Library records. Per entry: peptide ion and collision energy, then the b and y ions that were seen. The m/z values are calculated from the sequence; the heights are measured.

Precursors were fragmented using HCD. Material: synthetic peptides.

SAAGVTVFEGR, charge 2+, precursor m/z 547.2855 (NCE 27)
159.076:0.291 [b2];
175.119:0.009 [y1];
230.114:0.134 [b3];
232.140:0.066 [y2];
287.135:0.203 [b4];
304.164:0.004 [y5++];
354.687:0.015 [y6++];
361.183:0.047 [y3];
386.203:0.140 [b5];
404.222:0.019 [y7++];
432.732:0.004 [y8++];
468.251:0.040 [y9++];
487.251:0.032 [b6];
503.769:0.005 [y10++];
508.251:0.303 [y4];
586.320:0.010 [b7];
607.320:0.237 [y5];
708.367:1.000 [y6];
733.388:0.002 [b8];
807.436:0.119 [y7];
864.457:0.336 [y8];
935.495:0.226 [y9];
1006.532:0.003 [y10]

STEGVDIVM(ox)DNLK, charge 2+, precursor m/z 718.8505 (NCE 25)
147.113:0.058 [y1];
189.087:0.178 [b2];
260.197:0.027 [y2];
318.130:0.073 [b3];
368.189:0.003 [y6++];
374.240:0.049 [y3];
375.151:0.206 [b4];
424.731:0.005 [y7++];
474.219:0.202 [b5];
482.244:0.012 [y8++];
489.267:0.087 [y4];
531.779:0.018 [y9++];
560.289:0.019 [y10++];
589.246:0.116 [b6];
624.811:0.233 [y11++];
636.302:0.297 [y5];
675.334:0.057 [y12++];
702.330:0.095 [b7];
735.371:0.560 [y6];
801.399:0.028 [b8];
848.455:0.224 [y7];
948.434:0.011 [b9];
963.482:1.000 [y8];
1062.550:0.121 [y9];
1119.571:0.361 [y10];
1177.504:0.008 [b11];
1248.614:0.115 [y11];
1290.588:0.014 [b12]

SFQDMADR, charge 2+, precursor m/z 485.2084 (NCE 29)
175.119:0.258 [y1];
235.108:0.513 [b2];
246.615:0.011 [y4++];
290.146:0.112 [y2];
304.129:0.009 [y5++];
361.183:0.269 [y3];
363.166:0.017 [b3];
368.158:0.021 [y6++];
478.193:0.014 [b4];
492.223:0.421 [y4];
607.250:0.730 [y5];
735.309:1.000 [y6]

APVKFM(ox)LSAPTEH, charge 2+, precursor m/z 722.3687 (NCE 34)
156.077:1.000 [y1];
169.097:0.435 [b2];
268.166:0.154 [b3];
285.119:0.167 [y2];
386.167:0.078 [y3];
396.261:0.097 [b4];
445.744:0.010 [b8++];
483.220:0.687 [y4];
543.329:0.095 [b5];
554.257:0.162 [y5];
588.790:0.132 [y10++];
638.324:0.015 [y11++];
641.289:0.133 [y6];
686.850:0.073 [y12++];
690.364:0.129 [b6];
754.373:0.097 [y7];
803.448:0.030 [b7];
890.480:0.048 [b8];
901.408:0.057 [y8];
961.518:0.075 [b9];
1048.477:0.100 [y9];
1159.618:0.012 [b11];
1176.572:0.039 [y10];
1275.640:0.028 [y11];
1288.661:0.027 [b12]